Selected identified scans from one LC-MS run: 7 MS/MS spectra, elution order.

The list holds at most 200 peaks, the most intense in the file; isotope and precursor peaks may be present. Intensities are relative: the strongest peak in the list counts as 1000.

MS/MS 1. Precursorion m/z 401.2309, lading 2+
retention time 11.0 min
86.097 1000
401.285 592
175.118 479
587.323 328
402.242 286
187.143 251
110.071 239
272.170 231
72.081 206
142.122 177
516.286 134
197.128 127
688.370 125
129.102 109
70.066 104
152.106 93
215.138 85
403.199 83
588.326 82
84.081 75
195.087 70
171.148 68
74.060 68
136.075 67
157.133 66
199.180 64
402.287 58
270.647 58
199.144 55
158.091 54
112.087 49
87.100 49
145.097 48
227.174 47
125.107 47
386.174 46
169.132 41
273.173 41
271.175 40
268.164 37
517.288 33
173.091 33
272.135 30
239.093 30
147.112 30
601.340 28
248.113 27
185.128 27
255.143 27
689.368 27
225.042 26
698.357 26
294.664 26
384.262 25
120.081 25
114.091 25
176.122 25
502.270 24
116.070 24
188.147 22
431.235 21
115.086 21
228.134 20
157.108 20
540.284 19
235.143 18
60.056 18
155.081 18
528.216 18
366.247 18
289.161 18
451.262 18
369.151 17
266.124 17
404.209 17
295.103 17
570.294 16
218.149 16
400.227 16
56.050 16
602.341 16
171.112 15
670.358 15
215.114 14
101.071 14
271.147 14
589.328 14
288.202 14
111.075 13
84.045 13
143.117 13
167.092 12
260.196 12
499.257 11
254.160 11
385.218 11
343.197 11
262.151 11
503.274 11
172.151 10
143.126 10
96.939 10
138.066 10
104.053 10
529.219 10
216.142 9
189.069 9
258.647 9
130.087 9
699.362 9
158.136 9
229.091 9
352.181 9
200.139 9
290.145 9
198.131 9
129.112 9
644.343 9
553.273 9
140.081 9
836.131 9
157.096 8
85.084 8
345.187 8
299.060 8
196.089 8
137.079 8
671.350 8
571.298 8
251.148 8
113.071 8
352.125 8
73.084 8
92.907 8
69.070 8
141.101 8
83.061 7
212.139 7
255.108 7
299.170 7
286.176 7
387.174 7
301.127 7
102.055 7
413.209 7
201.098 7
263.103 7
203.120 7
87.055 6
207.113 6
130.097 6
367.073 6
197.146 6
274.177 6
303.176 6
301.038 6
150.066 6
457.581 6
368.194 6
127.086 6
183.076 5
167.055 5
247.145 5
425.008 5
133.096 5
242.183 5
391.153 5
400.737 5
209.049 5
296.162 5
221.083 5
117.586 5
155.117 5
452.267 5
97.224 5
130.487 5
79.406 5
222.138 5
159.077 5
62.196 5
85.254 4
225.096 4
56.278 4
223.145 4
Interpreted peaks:
* 175.118 = y_1 +R
* 289.161 = y_2 +N
* 403.199 = y_3 +N
* 516.286 = y_4 +L
* 258.647 = y_4++
* 587.323 = y_5 +A
* 688.370 = y_6 +T
* 215.138 = b_2 +LT
* 286.176 = b_3 +A
* 157.108 = y_1-H2O
* 158.091 = y_1-NH3
* 272.135 = y_2-NH3
* 386.174 = y_3-NH3
* 499.257 = y_4-NH3
* 570.294 = y_5-NH3
* 670.358 = y_6-H2O
* 671.350 = y_6-NH3
* 197.128 = b_2-H2O
* 268.164 = b_3-H2O
* 187.143 = a_2
* 145.097 = internal TA-CO
* 155.081 = internal TA-H2O
* 157.133 = internal AL-CO
* 173.091 = internal TA
* 185.128 = internal AL
* 200.139 = internal LN-CO
* 201.098 = internal NN-CO
* 228.134 = internal LN
* 229.091 = internal NN
* 299.170 = internal ALN
* 74.060 = T immonium
* 86.097 = L/I immonium
* 87.055 = N immonium
* 112.087 = R-NH3 immonium
* 129.112 = R immonium
* 87.100 = L/I immonium isotope
* 158.136 = internal AL-CO isotope
* 176.122 = y_1 isotope
* 188.147 = a_2 isotope
* 198.131 = b_2-H2O isotope
* 216.142 = b_2 isotope
* 387.174 = y_3-NH3 isotope
* 517.288 = y_4 isotope
* 571.298 = y_5-NH3 isotope
* 588.326 = y_5 isotope
* 589.328 = y_5 2nd isotope
* 689.368 = y_6 isotope
What it could be:
- LTALNNR	near certain
Chemical formula: C33H60N12O11
Monoisotopic mass: 800.4505 Da
Error: -4.0 ppm
Matched intensity: 47%
Bond coverage: 6 of 6
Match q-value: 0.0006
Source protein: Putative Oligoendopeptidase F (NITMOv2_3603, A0A0K2GGB6)
Residues whose order the peaks leave open: none
Probably mixed in: VVVAGAAGR/2 at m/z 400.24, with b_2 199.144, y_3 303.176, y_5 431.235, y_6 502.270, y_7 601.340

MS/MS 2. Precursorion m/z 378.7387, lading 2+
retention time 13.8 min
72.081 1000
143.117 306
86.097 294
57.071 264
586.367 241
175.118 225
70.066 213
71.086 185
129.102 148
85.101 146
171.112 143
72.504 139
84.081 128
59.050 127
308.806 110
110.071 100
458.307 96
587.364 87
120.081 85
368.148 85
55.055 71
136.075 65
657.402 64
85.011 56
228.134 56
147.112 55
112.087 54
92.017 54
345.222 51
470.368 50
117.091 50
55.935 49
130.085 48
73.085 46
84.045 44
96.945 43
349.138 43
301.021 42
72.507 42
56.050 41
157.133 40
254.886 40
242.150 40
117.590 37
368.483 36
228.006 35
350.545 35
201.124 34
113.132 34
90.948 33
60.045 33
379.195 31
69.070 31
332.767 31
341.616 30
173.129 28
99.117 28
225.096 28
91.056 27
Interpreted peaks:
* 175.118 = y_1 +R
* 345.222 = y_3 +VA
* 458.307 = y_4 +I
* 586.367 = y_6 +GA
* 657.402 = y_7 +A
* 171.112 = b_2 +VA
* 228.134 = b_3 +G
* 143.117 = a_2
* 242.150 = internal GAI
* 72.081 = V immonium
* 86.097 = L/I immonium
* 112.087 = R-NH3 immonium
* 73.085 = V immonium isotope
What it could be:
- VAGAIVAR	near certain
Chemical formula: C33H61N11O9
Monoisotopic mass: 755.4654 Da
Error: -3.3 ppm
Matched intensity: 45%
Bond coverage: 6 of 7
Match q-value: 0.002
Source protein: Uncharacterized protein (NITMOv2_3303, A0A0K2GFG6)
Residues whose order the peaks leave open: V6-A7

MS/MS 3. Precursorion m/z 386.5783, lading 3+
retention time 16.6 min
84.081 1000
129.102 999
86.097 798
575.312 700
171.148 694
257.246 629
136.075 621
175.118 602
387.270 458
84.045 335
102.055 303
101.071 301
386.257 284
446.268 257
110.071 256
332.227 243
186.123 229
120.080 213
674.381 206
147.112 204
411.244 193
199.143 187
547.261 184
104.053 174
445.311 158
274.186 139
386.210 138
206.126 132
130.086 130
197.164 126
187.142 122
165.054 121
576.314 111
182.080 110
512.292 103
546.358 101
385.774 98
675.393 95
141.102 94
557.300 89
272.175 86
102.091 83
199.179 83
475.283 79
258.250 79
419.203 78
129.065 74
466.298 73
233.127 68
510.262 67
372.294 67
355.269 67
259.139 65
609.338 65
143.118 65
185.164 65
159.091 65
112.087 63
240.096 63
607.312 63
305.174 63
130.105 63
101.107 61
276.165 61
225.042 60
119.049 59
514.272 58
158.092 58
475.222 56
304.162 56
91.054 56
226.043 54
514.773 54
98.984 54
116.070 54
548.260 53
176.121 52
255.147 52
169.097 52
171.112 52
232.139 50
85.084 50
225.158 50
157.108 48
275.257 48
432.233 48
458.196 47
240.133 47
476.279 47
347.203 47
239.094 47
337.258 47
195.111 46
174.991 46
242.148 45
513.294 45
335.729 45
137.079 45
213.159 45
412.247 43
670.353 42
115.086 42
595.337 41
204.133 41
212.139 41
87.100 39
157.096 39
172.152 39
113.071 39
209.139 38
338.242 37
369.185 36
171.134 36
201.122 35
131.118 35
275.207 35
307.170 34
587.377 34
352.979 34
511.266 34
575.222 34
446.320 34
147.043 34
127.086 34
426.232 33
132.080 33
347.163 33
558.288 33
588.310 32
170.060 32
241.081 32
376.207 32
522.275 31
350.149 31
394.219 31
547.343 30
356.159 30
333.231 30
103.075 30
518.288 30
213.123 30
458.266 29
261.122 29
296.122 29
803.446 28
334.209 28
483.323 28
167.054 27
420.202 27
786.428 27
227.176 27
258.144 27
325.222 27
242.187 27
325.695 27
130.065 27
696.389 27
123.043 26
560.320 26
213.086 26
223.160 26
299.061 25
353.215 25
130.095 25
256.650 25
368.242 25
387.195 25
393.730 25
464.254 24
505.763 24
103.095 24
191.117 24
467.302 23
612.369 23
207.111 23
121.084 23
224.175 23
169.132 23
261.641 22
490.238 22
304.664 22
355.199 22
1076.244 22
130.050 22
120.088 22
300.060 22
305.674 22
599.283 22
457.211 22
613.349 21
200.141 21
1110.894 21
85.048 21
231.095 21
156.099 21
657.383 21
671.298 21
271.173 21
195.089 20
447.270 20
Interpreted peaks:
* 147.112 = y_1 +K
* 275.207 = y_2 +K
* 332.227 = y_3 +G
* 445.311 = y_4 +L
* 223.160 = y_4++
* 546.358 = y_5 +T
* 675.393 = y_6 +E
* 242.187 = b_2 +KL
* 355.269 = b_3 +L
* 483.323 = b_4 +Q
* 612.369 = b_5 +E
* 129.102 = y_1-H2O
* 130.086 = y_1-NH3
* 657.383 = y_6-H2O
* 786.428 = y_7-NH3
* 224.175 = b_2-H2O
* 225.158 = b_2-NH3
* 337.258 = b_3-H2O
* 338.242 = b_3-NH3
* 169.132 = b_3-H2O++
* 466.298 = b_4-NH3
* 595.337 = b_5-NH3
* 696.389 = b_6-NH3
* 101.107 = a_1
* 84.045 = E-H2O immonium
* 84.081 = K-NH3 immonium
* 86.097 = L/I immonium
* 101.071 = Q immonium
* 102.055 = E immonium
* 85.048 = E-H2O immonium isotope
* 85.084 = K-NH3 immonium isotope
* 87.100 = L/I immonium isotope
* 333.231 = y_3 isotope
* 467.302 = b_4-NH3 isotope
What it could be:
- KLLQETLGKK	very likely
Chemical formula: C52H96N14O15
Monoisotopic mass: 1156.7180 Da
Error: -4.2 ppm
Matched intensity: 30%
Bond coverage: 8 of 9
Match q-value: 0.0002
Source protein: GYD family protein (NITMOv2_0430, A0A0K2G7B1)
Residues whose order the peaks leave open: K1-L2

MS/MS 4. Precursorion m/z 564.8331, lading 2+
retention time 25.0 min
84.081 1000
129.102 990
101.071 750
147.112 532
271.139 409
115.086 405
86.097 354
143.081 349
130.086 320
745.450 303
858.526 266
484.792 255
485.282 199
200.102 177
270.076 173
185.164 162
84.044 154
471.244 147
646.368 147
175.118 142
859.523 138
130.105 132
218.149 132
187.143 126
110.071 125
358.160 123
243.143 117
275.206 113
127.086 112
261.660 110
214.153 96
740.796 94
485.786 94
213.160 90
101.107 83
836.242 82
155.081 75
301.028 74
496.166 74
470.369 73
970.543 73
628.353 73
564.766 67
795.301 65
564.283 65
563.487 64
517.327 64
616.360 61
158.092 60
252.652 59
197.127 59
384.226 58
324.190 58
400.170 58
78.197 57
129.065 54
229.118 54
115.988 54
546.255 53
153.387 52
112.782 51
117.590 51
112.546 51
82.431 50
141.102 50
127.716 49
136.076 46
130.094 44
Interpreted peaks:
* 147.112 = y_1 +K
* 275.206 = y_2 +K
* 517.327 = y_4 +EL
* 646.368 = y_5 +E
* 745.450 = y_6 +V
* 858.526 = y_7 +I
* 143.081 = b_2 +AA
* 271.139 = b_3 +Q
* 384.226 = b_4 +I
* 129.102 = y_1-H2O
* 130.086 = y_1-NH3
* 484.792 = y_8-H2O++
* 485.282 = y_8-NH3++
* 115.086 = a_2
* 243.143 = a_3
* 358.160 = internal VEE
* 471.244 = internal IVEE
* 84.044 = E-H2O immonium
* 84.081 = K-NH3 immonium
* 86.097 = L/I immonium
* 101.071 = Q immonium
* 101.107 = K immonium
* 130.105 = y_1-H2O isotope
* 485.786 = y_8-NH3++ isotope
* 859.523 = y_7 isotope
What it could be:
- AAQIVEELKK	near certain
Chemical formula: C50H89N13O16
Monoisotopic mass: 1127.6550 Da
Error: -3.0 ppm
Matched intensity: 69%
Bond coverage: 7 of 9
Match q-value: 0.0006
Source protein: NADH-quinone oxidoreductase, subunit F (nuoF, A0A0K2GHL7)
Residues whose order the peaks leave open: E7-L8

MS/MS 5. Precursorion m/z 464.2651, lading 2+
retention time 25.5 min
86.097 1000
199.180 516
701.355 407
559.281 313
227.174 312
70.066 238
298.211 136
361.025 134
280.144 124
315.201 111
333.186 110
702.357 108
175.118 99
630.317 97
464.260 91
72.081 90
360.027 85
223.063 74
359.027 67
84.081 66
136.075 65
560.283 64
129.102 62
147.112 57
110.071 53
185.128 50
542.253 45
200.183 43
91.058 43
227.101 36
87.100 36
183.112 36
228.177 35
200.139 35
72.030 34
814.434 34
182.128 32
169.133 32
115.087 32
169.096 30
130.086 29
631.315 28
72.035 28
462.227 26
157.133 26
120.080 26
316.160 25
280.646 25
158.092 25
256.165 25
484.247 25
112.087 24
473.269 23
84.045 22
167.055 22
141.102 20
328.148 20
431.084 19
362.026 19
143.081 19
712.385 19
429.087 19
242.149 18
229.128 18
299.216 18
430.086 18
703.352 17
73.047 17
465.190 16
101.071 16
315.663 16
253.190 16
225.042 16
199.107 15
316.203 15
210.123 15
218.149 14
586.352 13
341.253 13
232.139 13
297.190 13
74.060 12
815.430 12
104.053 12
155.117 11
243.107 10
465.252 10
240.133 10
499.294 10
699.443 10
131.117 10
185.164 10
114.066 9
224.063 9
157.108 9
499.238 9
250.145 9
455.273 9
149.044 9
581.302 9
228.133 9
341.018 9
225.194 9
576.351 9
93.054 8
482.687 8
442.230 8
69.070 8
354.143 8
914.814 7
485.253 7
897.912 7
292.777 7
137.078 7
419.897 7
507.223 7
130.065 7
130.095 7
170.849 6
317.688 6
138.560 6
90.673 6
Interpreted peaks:
* 175.118 = y_1 +R
* 232.139 = y_2 +G
* 333.186 = y_3 +T
* 462.227 = y_4 +E
* 559.281 = y_5 +P
* 280.144 = y_5++
* 630.317 = y_6 +A
* 315.663 = y_6++
* 701.355 = y_7 +A
* 814.434 = y_8 +L
* 227.174 = b_2 +LL
* 298.211 = b_3 +A
* 157.108 = y_1-H2O
* 158.092 = y_1-NH3
* 316.160 = y_3-NH3
* 542.253 = y_5-NH3
* 199.180 = a_2
* 115.087 = internal AA-CO
* 141.102 = internal AP-CO
* 143.081 = internal AA
* 157.133 = internal LA-CO
* 169.096 = internal AP
* 185.128 = internal LA
* 199.107 = internal PE-CO
* 227.101 = internal PE
* 240.133 = internal AAP
* 256.165 = internal LAA
* 328.148 = internal PET
* 70.066 = P immonium
* 74.060 = T immonium
* 84.045 = E-H2O immonium
* 86.097 = L/I immonium
* 112.087 = R-NH3 immonium
* 87.100 = L/I immonium isotope
* 200.183 = a_2 isotope
* 228.177 = b_2 isotope
* 280.646 = y_5++ isotope
* 299.216 = b_3 isotope
* 560.283 = y_5 isotope
* 631.315 = y_6 isotope
* 702.357 = y_7 isotope
* 815.430 = y_8 isotope
What it could be:
- LLAAPETGR	near certain
Chemical formula: C40H70N12O13
Monoisotopic mass: 926.5185 Da
Error: -3.1 ppm
Matched intensity: 69%
Bond coverage: 8 of 8
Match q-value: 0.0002
Source protein: Dihydrolipoyl dehydrogenase (lpd, A0A0K2GJQ9)
Residues whose order the peaks leave open: none

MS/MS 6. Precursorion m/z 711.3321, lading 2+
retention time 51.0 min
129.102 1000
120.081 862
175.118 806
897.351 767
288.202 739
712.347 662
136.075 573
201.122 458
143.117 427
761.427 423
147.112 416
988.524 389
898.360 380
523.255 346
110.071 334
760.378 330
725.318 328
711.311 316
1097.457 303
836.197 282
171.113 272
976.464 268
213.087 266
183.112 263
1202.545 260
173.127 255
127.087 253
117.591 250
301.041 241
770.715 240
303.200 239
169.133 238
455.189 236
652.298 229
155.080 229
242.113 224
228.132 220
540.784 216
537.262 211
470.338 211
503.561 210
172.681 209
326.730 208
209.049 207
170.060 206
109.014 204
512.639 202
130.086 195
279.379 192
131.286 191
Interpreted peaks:
* 175.118 = y_1 +R
* 523.255 = y_4 +FNS
* 725.318 = y_6 +SD
* 897.351 = y_8 +GD
* 171.113 = b_2 +GI
* 228.132 = b_3 +G
* 143.117 = a_2
* 242.113 = internal GPS
* 120.081 = F immonium
* 898.360 = y_8 isotope
What it could be:
- GIGPSIGDSDFNSR	very likely
Chemical formula: C59H92N18O23
Monoisotopic mass: 1420.6583 Da
Error: -6.1 ppm
Matched intensity: 27%
Bond coverage: 6 of 13
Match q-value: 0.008
Source protein: Uncharacterized protein (NITMOv2_0613, A0A0K2G868)
Residues whose order the peaks leave open: G1-I2, P4-I6, G7-D8, S9-D10, F11-S13

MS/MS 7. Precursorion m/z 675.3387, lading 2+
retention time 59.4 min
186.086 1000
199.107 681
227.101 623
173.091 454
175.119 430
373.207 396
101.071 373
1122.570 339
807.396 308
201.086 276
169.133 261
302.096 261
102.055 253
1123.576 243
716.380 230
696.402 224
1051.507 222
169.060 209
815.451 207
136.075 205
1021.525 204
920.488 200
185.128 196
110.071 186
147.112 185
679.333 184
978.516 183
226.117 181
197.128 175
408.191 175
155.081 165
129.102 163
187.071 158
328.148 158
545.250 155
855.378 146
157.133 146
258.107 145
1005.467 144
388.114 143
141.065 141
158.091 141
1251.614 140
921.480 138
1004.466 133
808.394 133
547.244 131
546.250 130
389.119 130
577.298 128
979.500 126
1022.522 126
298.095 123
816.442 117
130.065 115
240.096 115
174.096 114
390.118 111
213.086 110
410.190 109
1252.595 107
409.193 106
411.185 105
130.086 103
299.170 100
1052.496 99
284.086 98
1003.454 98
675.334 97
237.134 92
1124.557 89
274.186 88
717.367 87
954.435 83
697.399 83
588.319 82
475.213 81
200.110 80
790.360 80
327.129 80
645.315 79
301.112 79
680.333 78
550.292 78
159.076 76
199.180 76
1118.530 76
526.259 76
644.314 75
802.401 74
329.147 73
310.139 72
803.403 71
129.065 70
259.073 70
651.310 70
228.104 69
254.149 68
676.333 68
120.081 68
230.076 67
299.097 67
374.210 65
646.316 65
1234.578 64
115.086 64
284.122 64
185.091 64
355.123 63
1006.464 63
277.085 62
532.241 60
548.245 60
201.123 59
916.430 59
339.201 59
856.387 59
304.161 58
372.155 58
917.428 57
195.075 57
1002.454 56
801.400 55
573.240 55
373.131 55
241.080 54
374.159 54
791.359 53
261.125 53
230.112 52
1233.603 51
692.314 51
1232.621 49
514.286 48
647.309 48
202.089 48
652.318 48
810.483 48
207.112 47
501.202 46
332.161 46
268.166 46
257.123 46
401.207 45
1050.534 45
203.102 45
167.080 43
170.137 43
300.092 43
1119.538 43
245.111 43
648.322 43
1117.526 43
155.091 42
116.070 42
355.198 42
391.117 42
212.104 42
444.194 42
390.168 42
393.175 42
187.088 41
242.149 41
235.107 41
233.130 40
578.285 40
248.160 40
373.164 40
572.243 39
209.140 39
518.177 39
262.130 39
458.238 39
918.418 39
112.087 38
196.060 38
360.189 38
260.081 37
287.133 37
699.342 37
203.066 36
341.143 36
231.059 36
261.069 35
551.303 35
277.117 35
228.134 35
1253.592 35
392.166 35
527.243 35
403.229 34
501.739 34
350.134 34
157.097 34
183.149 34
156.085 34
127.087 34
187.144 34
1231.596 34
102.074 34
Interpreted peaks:
* 175.119 = y_1 +R
* 304.161 = y_2 +E
* 403.229 = y_3 +V
* 550.292 = y_4 +F
* 679.333 = y_5 +E
* 807.396 = y_6 +Q
* 920.488 = y_7 +L
* 1021.525 = y_8 +T
* 1122.570 = y_9 +T
* 1251.614 = y_10 +E
* 227.101 = b_2 +PE
* 328.148 = b_3 +T
* 158.091 = y_1-NH3
* 287.133 = y_2-NH3
* 790.360 = y_6-NH3
* 1233.603 = y_10-H2O
* 1234.578 = y_10-NH3
* 310.139 = b_3-H2O
* 411.185 = b_4-H2O
* 199.107 = a_2
* 101.071 = Q immonium
* 102.055 = E immonium
* 112.087 = R-NH3 immonium
* 120.081 = F immonium
* 102.074 = Q immonium isotope
* 200.110 = a_2 isotope
* 228.104 = b_2 isotope
* 680.333 = y_5 isotope
* 791.359 = y_6-NH3 isotope
* 808.394 = y_6 isotope
* 1022.522 = y_8 isotope
* 1123.576 = y_9 isotope
What it could be:
- PETTLQEFVER isolated at M+1	very likely
Chemical formula: C59H93N15O21
Monoisotopic mass: 1347.6670 Da
Matched intensity: 26%
Bond coverage: 10 of 10
Residues whose order the peaks leave open: none
Probably mixed in: ANLPVYDGFPEK/2 at m/z 675.34, with y_1 147.112, b_2 186.086, b_3 299.170, y_3 373.207, y_5 577.298, y_7 855.378, y_9 1051.507

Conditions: Source species: Nitrospira moscoviensis. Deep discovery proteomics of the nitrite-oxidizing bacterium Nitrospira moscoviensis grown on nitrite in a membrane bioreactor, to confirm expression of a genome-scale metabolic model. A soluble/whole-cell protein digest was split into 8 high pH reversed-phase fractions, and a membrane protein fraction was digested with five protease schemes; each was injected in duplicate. The sample: run type: fraction series; strain: M-1; genome: NZ_CP011801.1; material: cells; medium: NOB mineral salts medium with nitrite; setting: membrane bioreactor, steady state; extract: soluble protein fraction, high pH reversed-phase fractionated; fraction: high pH fraction 3. Digestion: trypsin. The mass spectrometer used for acquisition was Q Exactive.